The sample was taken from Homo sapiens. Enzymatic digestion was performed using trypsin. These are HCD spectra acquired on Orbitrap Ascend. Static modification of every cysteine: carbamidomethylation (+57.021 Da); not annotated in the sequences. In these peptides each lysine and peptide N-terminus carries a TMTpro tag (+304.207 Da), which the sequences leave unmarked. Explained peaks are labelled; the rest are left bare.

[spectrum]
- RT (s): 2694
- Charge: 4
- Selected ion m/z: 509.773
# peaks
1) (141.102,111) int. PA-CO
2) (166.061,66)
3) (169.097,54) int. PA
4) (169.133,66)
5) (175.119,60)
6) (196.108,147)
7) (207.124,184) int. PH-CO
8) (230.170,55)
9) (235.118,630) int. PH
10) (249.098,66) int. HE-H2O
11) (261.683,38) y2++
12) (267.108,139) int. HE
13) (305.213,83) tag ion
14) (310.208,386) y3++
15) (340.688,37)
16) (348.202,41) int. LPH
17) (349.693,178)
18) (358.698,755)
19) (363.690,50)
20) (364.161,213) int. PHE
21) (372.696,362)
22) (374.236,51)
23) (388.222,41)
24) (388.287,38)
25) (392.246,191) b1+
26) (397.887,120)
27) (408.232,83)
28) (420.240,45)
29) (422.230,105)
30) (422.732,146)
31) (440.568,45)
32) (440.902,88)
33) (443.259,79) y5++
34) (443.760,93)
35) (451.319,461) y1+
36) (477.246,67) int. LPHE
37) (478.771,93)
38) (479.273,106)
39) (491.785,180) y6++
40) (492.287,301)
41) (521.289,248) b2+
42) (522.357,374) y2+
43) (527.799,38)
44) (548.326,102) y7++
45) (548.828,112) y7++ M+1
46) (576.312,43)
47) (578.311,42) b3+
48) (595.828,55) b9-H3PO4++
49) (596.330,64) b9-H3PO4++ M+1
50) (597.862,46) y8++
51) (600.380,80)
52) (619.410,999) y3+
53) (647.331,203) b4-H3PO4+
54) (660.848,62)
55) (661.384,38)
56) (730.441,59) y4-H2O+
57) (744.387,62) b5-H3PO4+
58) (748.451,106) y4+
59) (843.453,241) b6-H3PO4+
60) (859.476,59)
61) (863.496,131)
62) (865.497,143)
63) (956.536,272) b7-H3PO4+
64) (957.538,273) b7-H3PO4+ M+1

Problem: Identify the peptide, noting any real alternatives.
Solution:
#1 SEGS(ph)PVLPHEPAK (high)

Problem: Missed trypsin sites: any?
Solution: Missed cleavages: none.

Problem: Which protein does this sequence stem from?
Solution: TRAF2 and NCK-interacting protein kinase (TNIK, Q9UKE5), residues 766 to 778.

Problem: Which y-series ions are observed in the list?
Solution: y1, y2, y3, y4, y5, y6, y7 and y8.

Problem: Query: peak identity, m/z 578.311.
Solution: m/z 578.311 represents b3+, namely the first 3 residues (SEG), charge 1+.